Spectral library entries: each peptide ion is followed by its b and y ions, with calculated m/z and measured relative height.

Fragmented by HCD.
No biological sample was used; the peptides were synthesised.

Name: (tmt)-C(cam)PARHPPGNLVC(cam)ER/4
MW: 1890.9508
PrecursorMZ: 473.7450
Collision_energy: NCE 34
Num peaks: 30
175.119 100 y(1)
232.600 20 y(3)²⁺
282.134 30 y(4)²⁺
284.488 10 b(5)³⁺
304.162 50 y(2)
316.839 10 b(6)³⁺
338.676 10 y(5)²⁺
357.700 160 b(4)²⁺
368.197 100 b(8)³⁺
390.201 40 b(1)
406.212 310 b(9)³⁺
426.229 559 b(5)²⁺
443.906 90 b(10)³⁺
464.192 819 y(3)
469.242 10 y(12)³⁺
472.735 40 y(8)²⁺
474.755 70 b(6)²⁺
521.261 110 y(9)²⁺
551.793 140 b(8)²⁺
558.291 20 b(3)
563.261 440 y(4)
608.814 999 b(9)²⁺
665.356 180 b(10)²⁺
676.345 70 y(5)
714.392 50 b(4)
714.890 10 b(11)²⁺
790.388 30 y(6)
847.409 30 y(7)
851.451 20 b(5)
944.462 30 y(8)

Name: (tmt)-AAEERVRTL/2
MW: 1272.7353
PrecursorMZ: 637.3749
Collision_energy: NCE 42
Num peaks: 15
301.207 637 b(1)
372.244 431 b(2)
387.235 138 y(6)²⁺
389.251 190 y(3)
393.719 276 b(5)²⁺
488.319 293 y(4)
501.287 964 b(3)
521.304 999 b(7)²⁺
571.828 396 b(8)²⁺
630.330 603 b(4)
644.420 276 y(5)
773.463 258 y(6)
885.499 241 b(6)
902.505 172 y(7)
973.543 224 y(8)

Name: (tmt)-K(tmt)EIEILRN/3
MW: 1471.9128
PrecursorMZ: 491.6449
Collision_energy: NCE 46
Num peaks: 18
133.061 60 y(1)
289.162 70 y(2)
294.218 50 b(1)²⁺
358.739 480 b(2)²⁺
402.246 110 y(3)
415.281 300 b(3)²⁺
479.802 999 b(4)²⁺
515.330 250 y(4)
536.344 100 b(5)²⁺
587.428 30 b(1)
592.886 40 b(6)²⁺
644.373 160 y(5)
716.471 40 b(2)
757.457 180 y(6)
829.555 30 b(3)
886.499 130 y(7)
958.597 110 b(4)
1071.681 30 b(5)

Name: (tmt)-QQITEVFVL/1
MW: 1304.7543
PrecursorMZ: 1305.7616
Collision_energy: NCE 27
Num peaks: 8
358.229 90 b(1)
486.287 180 b(2)
599.371 310 b(3)
700.419 170 b(4)
829.462 579 b(5)
928.530 999 b(6)
1075.599 749 b(7)
1174.667 769 b(8)

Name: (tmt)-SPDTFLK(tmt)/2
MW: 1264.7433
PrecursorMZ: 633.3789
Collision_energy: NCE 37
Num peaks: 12
317.202 639 b(1)
376.276 430 y(1)
475.281 30 y(6)²⁺
489.360 260 y(2)
529.282 529 b(3)
630.330 130 b(4)
636.428 200 y(3)
737.476 639 y(4)
777.398 220 b(5)
852.503 120 y(5)
890.482 200 b(6)
949.556 999 y(6)

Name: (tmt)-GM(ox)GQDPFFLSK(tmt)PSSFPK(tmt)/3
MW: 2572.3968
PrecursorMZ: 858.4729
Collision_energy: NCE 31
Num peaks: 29
287.192 30 b(1)
376.276 50 y(1)
434.227 20 b(2)
446.260 10 y(6)²⁺
473.328 310 y(2)
619.307 20 b(4)
620.397 50 y(3)
624.889 110 y(7)²⁺
668.405 150 y(8)²⁺
707.429 50 y(4)
724.948 100 y(9)²⁺
734.334 450 b(5)
794.461 50 y(5)
798.482 70 y(10)²⁺
841.952 400 b(11)²⁺
891.514 629 y(6)
920.542 999 y(12)²⁺
977.511 30 b(14)²⁺
978.056 60 y(13)²⁺
1042.085 20 y(14)²⁺
1051.045 60 b(15)²⁺
1070.596 60 y(15)²⁺
1099.571 10 b(16)²⁺
1238.608 20 b(9)
1248.772 20 y(7)
1325.640 20 b(10)
1335.804 50 y(8)
1448.888 20 y(9)
1682.898 20 b(11)

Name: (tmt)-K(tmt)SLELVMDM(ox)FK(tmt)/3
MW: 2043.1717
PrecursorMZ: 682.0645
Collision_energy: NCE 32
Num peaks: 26
294.218 30 b(1)²⁺
335.693 20 y(3)²⁺
337.734 30 b(2)²⁺
376.276 210 y(1)
393.207 40 y(4)²⁺
394.276 90 b(3)²⁺
458.727 60 y(5)²⁺
458.797 480 b(4)²⁺
508.261 20 y(6)²⁺
515.339 699 b(5)²⁺
523.344 230 y(2)
564.873 999 b(6)²⁺
587.428 20 b(1)
630.393 360 b(7)²⁺
670.380 160 y(3)
687.907 669 b(8)²⁺
761.425 110 b(9)²⁺
785.406 180 y(4)
787.544 10 b(3)
834.959 50 b(10)²⁺
916.587 40 b(4)
1015.515 60 y(6)
1029.671 90 b(5)
1257.642 20 y(8)
1259.780 20 b(7)
1374.807 20 b(8)

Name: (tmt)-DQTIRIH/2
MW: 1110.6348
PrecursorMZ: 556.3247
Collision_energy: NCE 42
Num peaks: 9
156.077 999 y(1)
269.161 180 y(2)
345.197 440 b(1)
422.248 609 b(5)²⁺
425.262 60 y(3)
473.256 290 b(2)
574.303 629 b(3)
687.387 320 b(4)
767.452 480 y(6)

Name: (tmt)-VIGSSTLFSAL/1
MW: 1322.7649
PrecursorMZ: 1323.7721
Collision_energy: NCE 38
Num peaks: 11
203.139 20 y(2)
329.239 999 b(1)
442.323 440 b(2)
499.344 280 b(3)
586.376 350 b(4)
673.408 400 b(5)
774.456 529 b(6)
887.540 280 b(7)
1034.608 160 b(8)
1121.640 60 b(9)
1192.677 20 b(10)